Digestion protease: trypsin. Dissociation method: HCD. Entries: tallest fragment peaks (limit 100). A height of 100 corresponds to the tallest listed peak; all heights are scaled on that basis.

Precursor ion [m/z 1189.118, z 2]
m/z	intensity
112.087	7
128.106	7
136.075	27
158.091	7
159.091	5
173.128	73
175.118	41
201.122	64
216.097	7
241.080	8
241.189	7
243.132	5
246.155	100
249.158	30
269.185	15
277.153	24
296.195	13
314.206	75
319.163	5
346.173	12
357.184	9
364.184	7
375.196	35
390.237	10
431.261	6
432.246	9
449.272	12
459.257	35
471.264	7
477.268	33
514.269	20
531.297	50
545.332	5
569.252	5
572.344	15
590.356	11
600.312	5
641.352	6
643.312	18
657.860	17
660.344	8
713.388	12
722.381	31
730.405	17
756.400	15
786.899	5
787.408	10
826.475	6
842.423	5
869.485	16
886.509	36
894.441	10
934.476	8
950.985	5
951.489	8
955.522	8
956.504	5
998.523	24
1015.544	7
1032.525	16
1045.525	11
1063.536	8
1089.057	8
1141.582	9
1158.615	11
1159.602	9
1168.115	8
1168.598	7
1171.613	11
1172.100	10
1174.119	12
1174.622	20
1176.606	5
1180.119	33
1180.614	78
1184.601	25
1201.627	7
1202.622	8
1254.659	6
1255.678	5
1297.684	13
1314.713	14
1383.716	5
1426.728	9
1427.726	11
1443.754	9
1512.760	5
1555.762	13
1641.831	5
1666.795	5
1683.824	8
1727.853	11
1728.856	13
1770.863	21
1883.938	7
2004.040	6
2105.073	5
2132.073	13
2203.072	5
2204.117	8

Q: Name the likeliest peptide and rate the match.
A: SILYLSQEELWELLEREAR (very high)

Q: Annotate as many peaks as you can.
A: immonium R-NH3 = 112.087; immonium Y = 136.075; y1-NH3 = 158.091; immonium W = 159.091; a2 = 173.128; y1 = 175.118; b2 = 201.122; SQ internal = 216.097; EL internal = 243.132; y2 = 246.155; LY-CO internal = 249.158; LY internal = 277.153; b3-H2O = 296.195; b3 = 314.206; YLS-H2O internal = 346.173; y3-H2O = 357.184; YLS internal = 364.184; y3 = 375.196; ILY internal = 390.237; a4 = 449.272; b4-H2O = 459.257; b4 = 477.268; y4-NH3 = 514.269; y4 = 531.297; b5-H2O = 572.344; b5 = 590.356; y5-NH3 = 643.312; y10(2+) = 657.860; y5 = 660.344; y11(2+) = 722.381; y6-NH3 = 756.400; y12(2+) = 786.899; y13-NH3(2+) = 842.423; y7-NH3 = 869.485; y7 = 886.509; y14(2+) = 894.441; b8 = 934.476; y15(2+) = 950.985; y15(2+) 13C = 951.489; y8-NH3 = 998.523; y8 = 1015.544; y16(2+) = 1032.525; b9-H2O = 1045.525; b9 = 1063.536; y17(2+) = 1089.057; b10-H2O = 1158.615; b10 = 1176.606; parent-H2O(2+) = 1180.119; parent-NH3(2+) = 1180.614; y9-NH3 = 1184.601; y9 = 1201.627; y9 13C = 1202.622; y10-NH3 = 1297.684; y10 = 1314.713; y11-NH3 = 1426.728; y11-NH3 13C = 1427.726; y11 = 1443.754; y12-NH3 = 1555.762; y13-NH3 = 1683.824; y14-NH3 = 1770.863; y15-NH3 = 1883.938; b17 = 2132.073

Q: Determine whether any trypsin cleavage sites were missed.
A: 1 missed, following R16.

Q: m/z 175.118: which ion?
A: Identity of m/z 175.118: y1 - the last residue (R), charge 1+.

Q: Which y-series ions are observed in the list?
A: y1, y2, y3, y4, y5, y7, y8, y9, y10, y11, y12, y14, y15, y16 and y17.